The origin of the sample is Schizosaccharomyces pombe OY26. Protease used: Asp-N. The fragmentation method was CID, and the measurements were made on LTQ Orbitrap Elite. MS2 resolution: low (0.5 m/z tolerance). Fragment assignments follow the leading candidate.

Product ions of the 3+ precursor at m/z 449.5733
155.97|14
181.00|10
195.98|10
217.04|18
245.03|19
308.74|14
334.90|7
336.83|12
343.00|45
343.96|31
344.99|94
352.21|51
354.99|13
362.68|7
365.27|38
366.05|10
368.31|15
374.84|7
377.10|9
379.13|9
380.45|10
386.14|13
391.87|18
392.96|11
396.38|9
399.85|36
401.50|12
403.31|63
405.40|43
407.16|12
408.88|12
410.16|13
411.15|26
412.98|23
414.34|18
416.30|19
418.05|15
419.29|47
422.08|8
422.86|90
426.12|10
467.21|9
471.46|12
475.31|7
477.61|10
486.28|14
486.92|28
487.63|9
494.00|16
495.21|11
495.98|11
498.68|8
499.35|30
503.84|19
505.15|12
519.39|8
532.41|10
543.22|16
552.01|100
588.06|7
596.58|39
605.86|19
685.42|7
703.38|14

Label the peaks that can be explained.
552.01: y9^2, 343.00: b6^2, 596.58: b10^2, 499.35: y4, 245.03: b2, 217.04: a2, 155.97: y1, 486.28: b4, 532.41: b9^2, 685.42: b6

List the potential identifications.
DEIQKAYSKKH [99%]

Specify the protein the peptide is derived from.
Long-chain-fatty-acid--CoA ligase 2 (lcf2, Q9P7D7), residues 679 to 689.